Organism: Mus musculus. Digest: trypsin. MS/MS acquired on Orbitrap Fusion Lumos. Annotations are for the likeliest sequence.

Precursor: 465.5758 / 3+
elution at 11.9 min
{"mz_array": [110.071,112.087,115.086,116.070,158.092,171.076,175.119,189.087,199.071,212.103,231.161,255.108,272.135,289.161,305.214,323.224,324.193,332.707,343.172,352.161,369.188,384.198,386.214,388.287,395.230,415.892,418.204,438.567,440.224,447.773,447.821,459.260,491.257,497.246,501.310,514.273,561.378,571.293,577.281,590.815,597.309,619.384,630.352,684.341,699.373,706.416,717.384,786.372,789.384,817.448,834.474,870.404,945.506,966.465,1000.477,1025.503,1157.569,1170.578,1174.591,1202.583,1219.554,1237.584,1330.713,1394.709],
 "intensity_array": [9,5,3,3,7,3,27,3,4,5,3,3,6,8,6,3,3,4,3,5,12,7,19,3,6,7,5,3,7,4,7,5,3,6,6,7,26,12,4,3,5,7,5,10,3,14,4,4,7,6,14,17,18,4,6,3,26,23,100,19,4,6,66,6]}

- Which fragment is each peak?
    175.119 y1 +R
  289.161 y2 +N
  386.214 y3 +P
  514.273 y4 +Q
  231.161 b1++ +[TMTpro]-R
  324.193 b3++ +GE
  158.092 y1-NH3
  272.135 y2-NH3
  369.188 y3-NH3
  497.246 y4-NH3
  597.309 y5-CH4SO
  684.341 y6-CH4SO
  870.404 y8-CH4SO
  501.310 b2-NH3
  630.352 b3-NH3
  717.384 b4-NH3
  817.448 b5-CH4SO
  945.506 b6-CH4SO
  1202.583 b8-H2O
  619.384 a3
  1394.709 p
  112.087 Imm-R-NH3
  305.214 whole tag

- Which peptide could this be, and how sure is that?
  [TMTpro]-RGESM[Oxidation]QPNR, very high, 99%

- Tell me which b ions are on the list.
  b1 and b3.

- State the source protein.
  Eukaryotic translation initiation factor 3 subunit G (Eif3g, Q9Z1D1), residues 225 to 233.

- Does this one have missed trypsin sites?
  The number of missed sites is 1: after R1.